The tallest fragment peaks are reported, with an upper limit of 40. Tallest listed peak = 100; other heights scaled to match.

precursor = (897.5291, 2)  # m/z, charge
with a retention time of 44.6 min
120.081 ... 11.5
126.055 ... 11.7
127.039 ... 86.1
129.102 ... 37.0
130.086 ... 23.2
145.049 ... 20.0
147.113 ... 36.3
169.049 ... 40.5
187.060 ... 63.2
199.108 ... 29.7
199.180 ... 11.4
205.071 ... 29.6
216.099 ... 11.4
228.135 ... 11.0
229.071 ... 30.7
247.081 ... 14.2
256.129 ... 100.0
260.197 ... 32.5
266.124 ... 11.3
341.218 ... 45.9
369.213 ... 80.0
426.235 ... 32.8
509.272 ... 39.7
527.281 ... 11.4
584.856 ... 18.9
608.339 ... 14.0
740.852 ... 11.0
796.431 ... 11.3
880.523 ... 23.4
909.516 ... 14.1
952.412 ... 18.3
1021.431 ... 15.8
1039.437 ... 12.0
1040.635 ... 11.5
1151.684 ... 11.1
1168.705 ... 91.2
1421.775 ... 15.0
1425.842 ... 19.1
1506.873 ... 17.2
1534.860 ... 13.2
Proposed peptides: {"[Formyl]-IGGIGTVPVGRVETGIIK": "90%"}
Mods: formylation on the N-terminus
Elemental formula: C80H140N22O24
Calculated monoisotopic mass: 1793.0411 Da
Error: +1.4 ppm
Share of listed intensity explained: 60%
Backbone bonds with an ion: 9 of 17
Order not fixed by the main ion series: I1-G2, P8-G15
Ions assigned: b3 at 256.13 | y11 at 1168.71 | b4 at 369.21 | a4 at 341.22 | b6-H2O at 509.27 | y1-H2O at 129.10 | y1 at 147.11 | b5 at 426.24 | y2 at 260.20 | b2 at 199.11 | y1-NH3 at 130.09 | y14 at 1425.84 | y11 2+ at 584.86 | a16 at 1506.87 | b15 at 1421.78 | b7-H2O at 608.34 | b16 at 1534.86 | b6 at 527.28 | y11-NH3 at 1151.68 | a3 at 228.14

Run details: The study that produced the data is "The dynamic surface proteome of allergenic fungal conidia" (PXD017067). Sample conditions: organism: Alternaria alternata; material: resting conidia. Digestion protease: trypsin. What were the spectra measured on? Q Exactive.